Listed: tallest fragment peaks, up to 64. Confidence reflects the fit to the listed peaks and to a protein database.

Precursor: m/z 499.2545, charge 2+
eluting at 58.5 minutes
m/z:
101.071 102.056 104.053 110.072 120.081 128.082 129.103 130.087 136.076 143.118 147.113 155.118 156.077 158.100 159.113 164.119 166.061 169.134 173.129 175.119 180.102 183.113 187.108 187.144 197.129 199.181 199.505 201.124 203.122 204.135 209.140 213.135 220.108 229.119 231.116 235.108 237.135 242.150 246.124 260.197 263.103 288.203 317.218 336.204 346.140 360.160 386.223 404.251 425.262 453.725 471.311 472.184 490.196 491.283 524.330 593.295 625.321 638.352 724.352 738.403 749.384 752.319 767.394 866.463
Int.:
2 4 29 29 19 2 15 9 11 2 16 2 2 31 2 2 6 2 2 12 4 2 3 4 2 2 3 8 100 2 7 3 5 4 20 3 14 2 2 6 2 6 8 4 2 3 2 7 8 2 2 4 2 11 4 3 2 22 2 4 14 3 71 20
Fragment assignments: 102.056: imm. E; 104.053: imm. M; 120.081: imm. F; 129.103: y1-H2O; 130.087: y1-NH3; 147.113: y1; 201.124: internal VE-CO; 203.122: a2; 229.119: internal VE; 231.116: b2; 235.108: internal FS; 260.197: y2; 317.218: y3; 360.160: b3; 404.251: y4; 491.283: y5; 638.352: y6; 749.384: y7-H2O; 767.394: y7; 866.463: y8
Peptide call: MVEFSSGLK
Probability: 0.99
Elemental formula: C44H72N10O14S
Monoisotopic mass: 996.4950 Da
Error: -0.6 ppm
Matched intensity: 64%
Source protein: ATP synthase F(1) complex subunit alpha, mitochondrial (ATP5F1A, P25705)
Precursor neutral mass: 996.494 Da

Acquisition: The sample analysed here came from Homo sapiens. Sample details: material: saliva; clinical group: healthy; fraction: 3. Fragmented using HCD.